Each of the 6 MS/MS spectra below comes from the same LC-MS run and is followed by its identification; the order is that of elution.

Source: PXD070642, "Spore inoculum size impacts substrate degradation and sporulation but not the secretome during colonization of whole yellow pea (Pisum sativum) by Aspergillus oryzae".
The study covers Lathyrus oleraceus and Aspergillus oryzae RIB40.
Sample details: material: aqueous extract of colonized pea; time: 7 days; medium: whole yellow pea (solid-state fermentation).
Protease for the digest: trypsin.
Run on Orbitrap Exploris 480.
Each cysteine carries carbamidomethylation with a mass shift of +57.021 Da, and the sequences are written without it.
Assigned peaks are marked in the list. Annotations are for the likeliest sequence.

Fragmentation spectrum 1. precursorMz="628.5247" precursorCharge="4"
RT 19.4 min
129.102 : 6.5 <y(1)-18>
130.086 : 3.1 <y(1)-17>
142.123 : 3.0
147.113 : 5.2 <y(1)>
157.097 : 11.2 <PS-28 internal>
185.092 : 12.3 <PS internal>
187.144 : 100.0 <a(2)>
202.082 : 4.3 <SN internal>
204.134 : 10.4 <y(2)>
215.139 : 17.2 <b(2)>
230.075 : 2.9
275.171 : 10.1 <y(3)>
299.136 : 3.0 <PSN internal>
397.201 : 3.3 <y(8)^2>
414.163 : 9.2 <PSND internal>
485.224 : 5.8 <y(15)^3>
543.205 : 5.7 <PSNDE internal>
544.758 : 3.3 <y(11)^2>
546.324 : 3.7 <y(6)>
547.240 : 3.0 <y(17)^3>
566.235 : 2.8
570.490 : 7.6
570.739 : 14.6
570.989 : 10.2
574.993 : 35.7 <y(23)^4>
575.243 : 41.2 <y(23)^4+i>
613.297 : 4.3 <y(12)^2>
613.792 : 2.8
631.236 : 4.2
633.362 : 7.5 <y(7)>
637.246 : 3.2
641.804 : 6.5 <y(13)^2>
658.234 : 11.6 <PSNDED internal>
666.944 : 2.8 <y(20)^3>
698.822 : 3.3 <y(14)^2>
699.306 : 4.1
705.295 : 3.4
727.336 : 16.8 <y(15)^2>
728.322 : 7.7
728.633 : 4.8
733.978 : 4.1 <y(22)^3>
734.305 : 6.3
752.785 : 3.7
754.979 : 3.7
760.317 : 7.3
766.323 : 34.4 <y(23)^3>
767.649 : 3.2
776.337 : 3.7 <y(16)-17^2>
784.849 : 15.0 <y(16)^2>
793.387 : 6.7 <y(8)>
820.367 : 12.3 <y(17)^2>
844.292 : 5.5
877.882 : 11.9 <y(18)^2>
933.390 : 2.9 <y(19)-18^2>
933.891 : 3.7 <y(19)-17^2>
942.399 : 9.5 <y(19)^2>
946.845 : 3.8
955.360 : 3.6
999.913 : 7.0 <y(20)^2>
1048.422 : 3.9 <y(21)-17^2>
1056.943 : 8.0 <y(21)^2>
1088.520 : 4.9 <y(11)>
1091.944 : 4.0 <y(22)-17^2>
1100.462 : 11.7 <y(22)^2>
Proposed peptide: TIPSNDEDADGNGHGTHCSGTIAGK
How sure: confident
Backbone bonds with an ion: 19 of 24
Protein match: DNA, SC020 (AO090020000517, Q2U428)
Species: Aspergillus oryzae
Residues the ladder does not order: T1-I2, G15-H17, G20-I22

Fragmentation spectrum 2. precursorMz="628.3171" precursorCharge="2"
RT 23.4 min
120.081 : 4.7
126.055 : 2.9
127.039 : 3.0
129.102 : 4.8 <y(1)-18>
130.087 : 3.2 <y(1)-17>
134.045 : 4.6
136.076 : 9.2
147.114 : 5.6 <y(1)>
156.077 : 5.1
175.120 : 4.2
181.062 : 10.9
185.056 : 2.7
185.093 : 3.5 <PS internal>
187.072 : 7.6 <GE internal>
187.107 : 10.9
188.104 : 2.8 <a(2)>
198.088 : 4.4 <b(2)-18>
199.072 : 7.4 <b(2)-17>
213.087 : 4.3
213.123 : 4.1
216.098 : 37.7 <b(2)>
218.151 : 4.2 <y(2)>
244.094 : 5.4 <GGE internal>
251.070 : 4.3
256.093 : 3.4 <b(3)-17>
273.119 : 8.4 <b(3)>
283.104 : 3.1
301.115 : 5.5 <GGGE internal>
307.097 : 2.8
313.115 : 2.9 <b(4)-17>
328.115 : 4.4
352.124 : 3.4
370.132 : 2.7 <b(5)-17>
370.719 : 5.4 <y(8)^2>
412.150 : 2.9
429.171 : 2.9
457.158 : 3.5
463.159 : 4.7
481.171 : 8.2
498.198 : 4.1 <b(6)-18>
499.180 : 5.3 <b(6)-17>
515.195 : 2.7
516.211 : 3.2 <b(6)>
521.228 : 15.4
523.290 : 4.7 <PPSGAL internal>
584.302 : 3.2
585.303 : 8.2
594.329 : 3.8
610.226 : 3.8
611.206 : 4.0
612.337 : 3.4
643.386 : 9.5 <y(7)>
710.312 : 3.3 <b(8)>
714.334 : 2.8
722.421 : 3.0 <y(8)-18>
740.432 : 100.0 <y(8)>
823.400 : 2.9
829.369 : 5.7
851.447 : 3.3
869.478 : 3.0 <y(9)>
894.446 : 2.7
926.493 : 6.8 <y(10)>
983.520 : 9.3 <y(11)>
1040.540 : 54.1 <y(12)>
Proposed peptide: SQGGGEPPSGALAK
How sure: confident
Backbone bonds with an ion: 9 of 13
Protein match: Superoxide dismutase (AO090003001062, Q2UJV1)
Species: Aspergillus oryzae
Residues the ladder does not order: S1-Q2, S9-L12

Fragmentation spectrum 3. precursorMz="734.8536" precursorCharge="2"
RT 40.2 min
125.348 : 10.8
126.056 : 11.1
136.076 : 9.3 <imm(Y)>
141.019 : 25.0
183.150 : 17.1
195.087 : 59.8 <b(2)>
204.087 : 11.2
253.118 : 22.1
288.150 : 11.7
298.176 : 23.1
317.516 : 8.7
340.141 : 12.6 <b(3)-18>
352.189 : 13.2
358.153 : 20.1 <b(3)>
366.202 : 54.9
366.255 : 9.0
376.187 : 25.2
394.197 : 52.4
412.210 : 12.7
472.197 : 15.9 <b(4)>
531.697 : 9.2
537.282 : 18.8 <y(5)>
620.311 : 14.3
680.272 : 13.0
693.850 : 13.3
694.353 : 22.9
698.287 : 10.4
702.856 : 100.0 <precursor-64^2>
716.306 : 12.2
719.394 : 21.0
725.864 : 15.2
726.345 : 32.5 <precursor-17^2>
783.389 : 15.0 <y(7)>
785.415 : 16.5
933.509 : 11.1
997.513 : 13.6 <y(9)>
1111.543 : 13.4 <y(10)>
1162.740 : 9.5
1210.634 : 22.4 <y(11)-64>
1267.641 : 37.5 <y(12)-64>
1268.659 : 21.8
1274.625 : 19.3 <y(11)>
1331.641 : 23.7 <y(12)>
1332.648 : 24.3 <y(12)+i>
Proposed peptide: HGYNTIVM[Oxidation]GASFR
How sure: confident
Backbone bonds with an ion: 6 of 12
Protein match: Transaldolase (AO090020000520, Q2U426)
Species: Aspergillus oryzae
Residues the ladder does not order: T5-I6, V7-M8, G9-R13

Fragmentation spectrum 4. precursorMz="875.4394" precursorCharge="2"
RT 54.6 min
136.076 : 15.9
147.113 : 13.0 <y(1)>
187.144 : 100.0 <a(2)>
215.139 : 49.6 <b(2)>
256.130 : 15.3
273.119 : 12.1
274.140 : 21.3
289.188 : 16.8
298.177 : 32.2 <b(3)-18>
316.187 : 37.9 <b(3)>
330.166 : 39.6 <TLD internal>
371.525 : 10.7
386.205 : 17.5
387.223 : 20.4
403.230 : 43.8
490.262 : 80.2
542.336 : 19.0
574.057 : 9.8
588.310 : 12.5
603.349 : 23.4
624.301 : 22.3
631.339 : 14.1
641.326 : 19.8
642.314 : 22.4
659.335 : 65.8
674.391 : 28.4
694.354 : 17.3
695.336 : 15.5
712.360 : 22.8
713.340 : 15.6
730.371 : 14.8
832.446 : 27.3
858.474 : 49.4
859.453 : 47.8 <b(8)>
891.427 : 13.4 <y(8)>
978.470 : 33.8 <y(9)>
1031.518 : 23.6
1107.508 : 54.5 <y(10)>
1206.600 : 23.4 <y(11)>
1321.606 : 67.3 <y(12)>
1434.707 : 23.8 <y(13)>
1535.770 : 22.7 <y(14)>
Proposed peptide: TITLDVESSDTIDNVK
How sure: confident
Backbone bonds with an ion: 8 of 15
Protein match: DNA, SC003 (AO090003000947, Q2UK54)
Species: Aspergillus oryzae
Residues the ladder does not order: T1-I2, S9-V15

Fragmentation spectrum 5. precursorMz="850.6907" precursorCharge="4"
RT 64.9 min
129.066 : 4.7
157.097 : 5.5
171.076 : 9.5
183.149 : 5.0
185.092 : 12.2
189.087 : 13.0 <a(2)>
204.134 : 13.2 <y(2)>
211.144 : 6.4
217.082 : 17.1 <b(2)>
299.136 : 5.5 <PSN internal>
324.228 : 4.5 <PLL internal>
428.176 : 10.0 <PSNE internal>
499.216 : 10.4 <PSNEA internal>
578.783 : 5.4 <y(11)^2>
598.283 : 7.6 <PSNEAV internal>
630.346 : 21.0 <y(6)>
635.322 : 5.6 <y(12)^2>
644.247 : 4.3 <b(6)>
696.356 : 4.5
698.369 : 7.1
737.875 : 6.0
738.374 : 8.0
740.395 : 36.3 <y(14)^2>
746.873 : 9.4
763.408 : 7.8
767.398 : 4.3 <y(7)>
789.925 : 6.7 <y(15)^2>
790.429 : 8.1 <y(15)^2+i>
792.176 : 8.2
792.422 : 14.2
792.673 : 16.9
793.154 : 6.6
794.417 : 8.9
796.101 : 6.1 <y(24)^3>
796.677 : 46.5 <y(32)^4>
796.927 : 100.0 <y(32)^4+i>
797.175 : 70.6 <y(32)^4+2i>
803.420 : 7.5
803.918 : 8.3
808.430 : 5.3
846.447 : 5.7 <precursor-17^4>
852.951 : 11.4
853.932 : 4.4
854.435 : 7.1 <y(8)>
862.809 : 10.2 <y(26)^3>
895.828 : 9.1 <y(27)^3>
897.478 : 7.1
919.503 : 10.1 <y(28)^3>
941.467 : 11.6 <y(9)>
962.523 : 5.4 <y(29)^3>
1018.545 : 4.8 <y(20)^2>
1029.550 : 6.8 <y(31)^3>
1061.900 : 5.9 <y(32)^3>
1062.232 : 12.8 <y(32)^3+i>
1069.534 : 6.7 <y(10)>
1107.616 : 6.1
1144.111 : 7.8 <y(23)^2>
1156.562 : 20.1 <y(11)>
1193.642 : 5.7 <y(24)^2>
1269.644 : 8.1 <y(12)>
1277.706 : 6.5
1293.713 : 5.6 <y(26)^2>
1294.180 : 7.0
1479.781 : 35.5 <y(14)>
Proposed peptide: TDPSNEAVTVVGGHSGVTIVPLLSQSSHPSIEGK
How sure: confident
Backbone bonds with an ion: 19 of 33
Protein match: Malate dehydrogenase (AO090005000438, Q2USG3)
Species: Aspergillus oryzae
Residues the ladder does not order: T1-D2, S4-N5, T9-V10, G12-H14, S15-I19, P21-L22, P29-E32, G33-K34

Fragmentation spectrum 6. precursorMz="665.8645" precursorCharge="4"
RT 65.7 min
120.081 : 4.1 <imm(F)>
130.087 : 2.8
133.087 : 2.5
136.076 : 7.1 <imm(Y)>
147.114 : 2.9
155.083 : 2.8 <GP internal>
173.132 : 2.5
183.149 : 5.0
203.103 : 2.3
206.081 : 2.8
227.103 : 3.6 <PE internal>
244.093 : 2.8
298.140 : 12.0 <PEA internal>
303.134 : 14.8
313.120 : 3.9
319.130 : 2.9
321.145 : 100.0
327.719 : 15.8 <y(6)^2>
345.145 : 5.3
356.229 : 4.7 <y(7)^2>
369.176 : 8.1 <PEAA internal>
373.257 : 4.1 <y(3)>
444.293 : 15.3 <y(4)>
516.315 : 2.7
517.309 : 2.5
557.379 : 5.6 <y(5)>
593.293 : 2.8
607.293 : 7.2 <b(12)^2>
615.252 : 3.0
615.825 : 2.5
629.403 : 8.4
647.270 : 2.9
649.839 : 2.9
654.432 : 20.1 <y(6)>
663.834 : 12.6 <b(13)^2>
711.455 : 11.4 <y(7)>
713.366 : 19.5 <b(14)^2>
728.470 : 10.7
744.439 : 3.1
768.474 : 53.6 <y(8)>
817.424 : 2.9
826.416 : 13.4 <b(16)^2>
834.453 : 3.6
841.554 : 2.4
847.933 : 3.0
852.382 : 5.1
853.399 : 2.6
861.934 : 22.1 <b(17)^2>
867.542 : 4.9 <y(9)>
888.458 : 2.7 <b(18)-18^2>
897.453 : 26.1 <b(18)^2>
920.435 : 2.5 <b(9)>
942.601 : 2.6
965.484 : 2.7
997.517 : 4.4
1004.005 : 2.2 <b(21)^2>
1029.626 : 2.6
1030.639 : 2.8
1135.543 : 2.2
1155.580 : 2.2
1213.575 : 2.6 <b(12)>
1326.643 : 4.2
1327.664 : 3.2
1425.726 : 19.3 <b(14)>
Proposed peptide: YSGASHGFIVGHIVPEAAVGGPIAVVR
How sure: confident
Backbone bonds with an ion: 13 of 26
Protein match: dihydroxy-acid dehydratase (AO090009000414, Q2UU88)
Species: Aspergillus oryzae
Residues the ladder does not order: Y1-I9, V10-H12, P15-E16, V25-R27